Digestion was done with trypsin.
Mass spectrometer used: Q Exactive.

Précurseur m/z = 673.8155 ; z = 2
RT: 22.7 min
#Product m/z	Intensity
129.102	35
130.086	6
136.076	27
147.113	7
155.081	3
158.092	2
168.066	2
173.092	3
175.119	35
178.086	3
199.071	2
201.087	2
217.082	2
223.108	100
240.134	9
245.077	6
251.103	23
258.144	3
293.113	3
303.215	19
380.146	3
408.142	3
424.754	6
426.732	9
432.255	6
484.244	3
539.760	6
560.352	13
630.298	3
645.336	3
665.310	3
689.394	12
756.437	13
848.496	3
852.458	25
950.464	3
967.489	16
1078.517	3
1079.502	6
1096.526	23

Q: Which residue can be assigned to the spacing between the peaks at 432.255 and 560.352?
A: Observed 128.097, residue mass 128.095, matched to lysine (K).

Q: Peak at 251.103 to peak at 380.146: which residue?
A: That is a gap of 129.043, so it matches glutamate (E) (residue mass 129.043).

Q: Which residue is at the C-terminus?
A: Residue: arginine (R).

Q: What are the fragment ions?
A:
ion	m/z
y1 +R	175.119
y2 +K	303.215
y3 +E	432.255
y4 +K	560.352
y5 +E	689.394
y6 +Y	852.458
y6++	426.732
y7 +D	967.489
y7++	484.244
y8 +E	1096.526
y9++ +Y	630.298
b2 +SY	251.103
b3 +E	380.146
y1-NH3	158.092
y7-NH3	950.464
y8-H2O	1078.517
y8-NH3	1079.502
y8-H2O++	539.760
a2	223.108
ED-CO internal	217.082
EK-H2O internal	240.134
ED internal	245.077
EK internal	258.144
YE internal	293.113
YED internal	408.142
Y immonium	136.076

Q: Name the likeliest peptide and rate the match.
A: SYEDYEKEKR [0.99]